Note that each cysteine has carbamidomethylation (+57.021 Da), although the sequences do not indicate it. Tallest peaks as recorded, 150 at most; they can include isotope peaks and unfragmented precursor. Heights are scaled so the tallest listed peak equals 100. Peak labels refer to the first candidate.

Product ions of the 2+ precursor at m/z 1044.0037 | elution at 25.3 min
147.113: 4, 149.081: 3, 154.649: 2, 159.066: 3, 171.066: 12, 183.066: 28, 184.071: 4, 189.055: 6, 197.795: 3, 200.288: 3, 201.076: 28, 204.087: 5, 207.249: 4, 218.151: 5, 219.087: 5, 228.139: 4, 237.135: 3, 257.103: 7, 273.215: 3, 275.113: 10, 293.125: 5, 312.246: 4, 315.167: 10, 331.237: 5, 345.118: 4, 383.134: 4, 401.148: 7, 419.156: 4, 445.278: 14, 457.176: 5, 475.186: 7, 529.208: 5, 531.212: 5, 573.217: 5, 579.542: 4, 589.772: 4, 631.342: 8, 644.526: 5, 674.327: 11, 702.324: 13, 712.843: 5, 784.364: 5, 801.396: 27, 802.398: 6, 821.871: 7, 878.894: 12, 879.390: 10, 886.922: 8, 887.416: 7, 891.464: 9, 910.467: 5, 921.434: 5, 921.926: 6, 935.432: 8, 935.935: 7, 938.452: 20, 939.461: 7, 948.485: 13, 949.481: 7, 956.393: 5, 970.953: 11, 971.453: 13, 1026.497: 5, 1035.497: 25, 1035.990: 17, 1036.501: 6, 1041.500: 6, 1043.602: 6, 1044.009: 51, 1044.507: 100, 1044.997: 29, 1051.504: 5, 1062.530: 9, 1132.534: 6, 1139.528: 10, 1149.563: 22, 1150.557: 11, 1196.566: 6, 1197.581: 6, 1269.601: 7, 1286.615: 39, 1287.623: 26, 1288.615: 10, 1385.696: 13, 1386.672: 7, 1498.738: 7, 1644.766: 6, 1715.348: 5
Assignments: 1044.507 = prec++ isotope; 1044.009 = prec++; 1286.615 = y12+; 801.396 = b7+; 1287.623 = y12+ isotope; 1035.497 = prec-NH3++; 1149.563 = y11+; 938.452 = b8+; 1035.990 = prec-NH3++ isotope; 445.278 = y4+; 948.485 = y9+; 1385.696 = y13+; 702.324 = b6+; 971.453 = b18++ isotope; 878.894 = b16++; 970.953 = b18++; 1150.557 = y11+ isotope; 674.327 = a6+; 879.390 = b16++ isotope; 1139.528 = b10+; 315.167 = b3+; 1062.530 = y10+; 891.464 = y8+; 886.922 = y16++; 935.432 = b17++; 631.342 = y6+; 939.461 = b8+ isotope; 1269.601 = y12-NH3+; 935.935 = b17++ isotope; 821.871 = b15++; 949.481 = y9+ isotope; 802.398 = b7+ isotope; 1196.566 = b11+; 1132.534 = y11-NH3+; 1036.501 = prec-NH3++ 2nd isotope; 784.364 = b7-NH3+; 331.237 = y3+; 921.434 = b8-NH3+; 218.151 = y2+; 147.113 = y1+; 589.772 = b11-H2O++; 237.135 = internal VH
Possible sequences:
1) KADCNLVHSNGPYGENLAK (prob. 0.99)
Mods: only the fixed ones
Chemical formula: C88H139N27O30S
Precursor mass error: +1.3 ppm
Cleavages seen: 12 of 18

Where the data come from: Sample details: organism: Arabidopsis thaliana; strain: Columbia; material: submerged culture medium; genotype: wild type; medium: B5 liquid medium with 1% sucrose; extract: Lys-C/trypsin digest. Proteolytic enzyme: trypsin. Instrument: Q Exactive; fragmentation: HCD.